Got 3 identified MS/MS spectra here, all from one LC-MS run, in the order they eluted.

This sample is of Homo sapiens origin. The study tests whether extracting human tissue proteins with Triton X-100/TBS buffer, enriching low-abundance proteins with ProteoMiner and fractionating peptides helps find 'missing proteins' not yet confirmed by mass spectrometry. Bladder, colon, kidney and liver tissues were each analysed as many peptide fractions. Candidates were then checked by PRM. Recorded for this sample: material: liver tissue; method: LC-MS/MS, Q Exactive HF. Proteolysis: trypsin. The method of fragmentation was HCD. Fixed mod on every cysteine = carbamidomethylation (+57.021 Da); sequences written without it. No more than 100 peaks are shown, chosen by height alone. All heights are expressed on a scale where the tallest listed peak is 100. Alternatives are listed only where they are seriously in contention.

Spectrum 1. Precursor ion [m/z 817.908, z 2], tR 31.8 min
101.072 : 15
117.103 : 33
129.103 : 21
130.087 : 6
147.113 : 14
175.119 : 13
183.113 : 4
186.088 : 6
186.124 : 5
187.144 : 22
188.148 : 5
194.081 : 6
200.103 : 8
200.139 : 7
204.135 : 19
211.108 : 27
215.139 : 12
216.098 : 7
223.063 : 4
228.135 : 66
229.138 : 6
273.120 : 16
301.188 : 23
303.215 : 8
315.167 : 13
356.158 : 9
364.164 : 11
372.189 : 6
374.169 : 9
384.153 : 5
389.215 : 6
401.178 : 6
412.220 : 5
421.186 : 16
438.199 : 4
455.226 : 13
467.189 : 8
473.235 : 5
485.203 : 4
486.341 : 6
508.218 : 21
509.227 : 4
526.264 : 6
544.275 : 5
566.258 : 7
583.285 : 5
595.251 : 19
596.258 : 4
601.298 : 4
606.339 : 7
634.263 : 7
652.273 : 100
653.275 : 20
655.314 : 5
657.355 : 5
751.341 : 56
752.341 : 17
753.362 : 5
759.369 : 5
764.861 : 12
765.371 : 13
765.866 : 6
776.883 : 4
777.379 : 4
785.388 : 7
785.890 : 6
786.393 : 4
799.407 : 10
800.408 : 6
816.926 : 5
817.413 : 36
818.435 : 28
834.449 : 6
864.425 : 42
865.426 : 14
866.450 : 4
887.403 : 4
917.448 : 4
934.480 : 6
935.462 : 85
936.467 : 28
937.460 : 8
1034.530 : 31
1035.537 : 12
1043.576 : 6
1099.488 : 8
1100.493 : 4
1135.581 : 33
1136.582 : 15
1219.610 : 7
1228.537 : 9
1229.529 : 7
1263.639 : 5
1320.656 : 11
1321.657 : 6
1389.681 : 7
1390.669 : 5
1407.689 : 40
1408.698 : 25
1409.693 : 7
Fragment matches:
y1	147.113
y2	204.135
y3	364.164
y4	421.186
y5	508.218
y6	595.251
y7	652.273
y8	751.341
y9	864.425
y10	935.462
y11	1034.530
y12	1135.581
y13	1263.639
y14	1320.656
y15	1407.689
b2	228.135
b3	315.167
b4	372.189
b6	601.298
y1-H2O	129.103
y1-NH3	130.087
y2-H2O	186.124
y7-H2O	634.263
y10-H2O	917.448
y15-H2O	1389.681
y16-H2O(2+)	759.369
b2-NH3	211.108
b6-H2O	583.285
a2	200.139
int GQ	186.088
int QS	216.098
int QSG	273.120
int SGQT	374.169
int QSGQ	401.178
immonium Q	101.072
b2+i	229.138
y6+i	596.258
y7+i	653.275
y8+i	752.341
y9+i	865.426
y10+i	936.467
y11+i	1035.537
y12+i	1136.582
y14+i	1321.657
y15+i	1408.698
y15+2i	1409.693
Best match: VQSGQTVALVGSSGCGK
Reliability: 90%
Mods: only the fixed ones

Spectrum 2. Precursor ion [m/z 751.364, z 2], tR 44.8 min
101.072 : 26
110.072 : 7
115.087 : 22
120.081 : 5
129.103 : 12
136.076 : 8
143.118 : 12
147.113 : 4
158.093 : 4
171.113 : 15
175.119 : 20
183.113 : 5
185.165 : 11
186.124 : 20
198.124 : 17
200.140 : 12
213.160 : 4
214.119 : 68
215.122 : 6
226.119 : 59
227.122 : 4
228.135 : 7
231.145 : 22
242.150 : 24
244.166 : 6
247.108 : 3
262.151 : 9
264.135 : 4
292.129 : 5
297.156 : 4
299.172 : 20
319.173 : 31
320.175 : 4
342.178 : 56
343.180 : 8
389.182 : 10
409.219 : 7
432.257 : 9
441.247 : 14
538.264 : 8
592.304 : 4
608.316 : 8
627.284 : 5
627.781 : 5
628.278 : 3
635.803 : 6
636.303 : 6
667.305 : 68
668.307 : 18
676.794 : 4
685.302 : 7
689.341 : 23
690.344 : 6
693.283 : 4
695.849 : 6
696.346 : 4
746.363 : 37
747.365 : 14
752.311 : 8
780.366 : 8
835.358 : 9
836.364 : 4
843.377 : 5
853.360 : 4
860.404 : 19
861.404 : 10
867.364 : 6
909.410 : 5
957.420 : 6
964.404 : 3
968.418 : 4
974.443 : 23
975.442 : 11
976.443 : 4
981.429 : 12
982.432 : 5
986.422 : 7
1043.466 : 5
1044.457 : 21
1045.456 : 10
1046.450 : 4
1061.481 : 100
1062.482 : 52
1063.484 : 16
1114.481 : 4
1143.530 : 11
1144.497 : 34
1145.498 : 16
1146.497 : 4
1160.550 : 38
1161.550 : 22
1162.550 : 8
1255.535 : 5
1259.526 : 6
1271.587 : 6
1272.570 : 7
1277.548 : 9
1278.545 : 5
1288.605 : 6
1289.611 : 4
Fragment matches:
y1	175.119
y2	262.151
y3	319.173
y4	432.257
y6	689.341
y7	746.363
y8	860.404
y9	974.443
y10	1061.481
y11	1160.550
y12	1288.605
b2	214.119
b3	342.178
b4	441.247
y1-NH3	158.093
y8-NH3	843.377
y9-NH3	957.420
y10-H2O	1043.466
y10-NH3	1044.457
y11-NH3	1143.530
y12-NH3	1271.587
y12-H2O(2+)	635.803
a2	186.124
int LG-CO	143.118
int LG	171.113
int QV-CO	200.140
int QV	228.135
int IQ	242.150
immonium Q	101.072
b2+i	215.122
y3+i	320.175
b3+i	343.180
y12-H2O(2+)+i	636.303
y6+i	690.344
y7+i	747.365
y8+i	861.404
y9+i	975.442
y9+2i	976.443
y10-NH3+i	1045.456
y10-NH3+2i	1046.450
y10+i	1062.482
y10+2i	1063.484
y11+i	1161.550
y11+2i	1162.550
y12+i	1289.611
Best match: [Carbamyl]-GIQVSNNGPCLGSR
Reliability: 99%
Mods: carbamylation on the N-terminus

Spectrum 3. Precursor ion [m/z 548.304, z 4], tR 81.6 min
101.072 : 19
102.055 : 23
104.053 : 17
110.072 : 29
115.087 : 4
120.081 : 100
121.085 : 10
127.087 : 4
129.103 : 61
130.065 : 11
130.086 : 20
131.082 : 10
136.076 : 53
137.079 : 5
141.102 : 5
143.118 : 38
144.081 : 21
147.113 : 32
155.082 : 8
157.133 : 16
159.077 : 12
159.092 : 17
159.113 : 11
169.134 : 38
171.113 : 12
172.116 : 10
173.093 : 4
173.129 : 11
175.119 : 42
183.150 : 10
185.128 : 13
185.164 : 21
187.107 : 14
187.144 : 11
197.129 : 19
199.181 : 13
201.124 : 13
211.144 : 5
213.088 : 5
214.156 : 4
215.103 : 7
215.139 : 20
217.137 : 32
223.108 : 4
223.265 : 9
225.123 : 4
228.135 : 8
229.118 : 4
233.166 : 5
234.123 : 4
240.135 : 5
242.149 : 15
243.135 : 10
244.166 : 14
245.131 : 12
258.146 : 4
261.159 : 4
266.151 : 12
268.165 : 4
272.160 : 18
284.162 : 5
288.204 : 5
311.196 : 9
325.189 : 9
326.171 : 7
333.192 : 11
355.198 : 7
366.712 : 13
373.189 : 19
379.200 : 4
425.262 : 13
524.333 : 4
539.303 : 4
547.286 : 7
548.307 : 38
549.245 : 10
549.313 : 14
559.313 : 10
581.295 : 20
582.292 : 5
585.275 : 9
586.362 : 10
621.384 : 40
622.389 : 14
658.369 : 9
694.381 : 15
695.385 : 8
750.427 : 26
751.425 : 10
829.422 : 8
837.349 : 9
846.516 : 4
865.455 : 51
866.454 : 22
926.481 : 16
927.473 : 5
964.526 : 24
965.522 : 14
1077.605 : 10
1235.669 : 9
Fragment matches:
y1	175.119
y2	288.204
y3	425.262
y4	524.333
y5	621.384
y5(2+)	311.196
y6	750.427
y7	865.455
y8	964.526
y9	1077.605
y9(2+)	539.303
y11	1235.669
b2	245.131
b3	373.189
b6	658.369
y6-H2O(2+)	366.712
a2	217.137
p(4+)	548.307
int VSA-H2O	240.135
int VSA	258.146
int PVS-H2O	266.151
int SAL	272.160
int PVS	284.162
int EPV	326.171
int PVSA	355.198
immonium Q	101.072
immonium E	102.055
immonium M	104.053
immonium H	110.072
y5+i	622.389
y6+i	751.425
y7+i	866.454
y8+i	965.522
Best match: MIQLTATPVSALVDEPVHIR
Reliability: 99%
Mods: none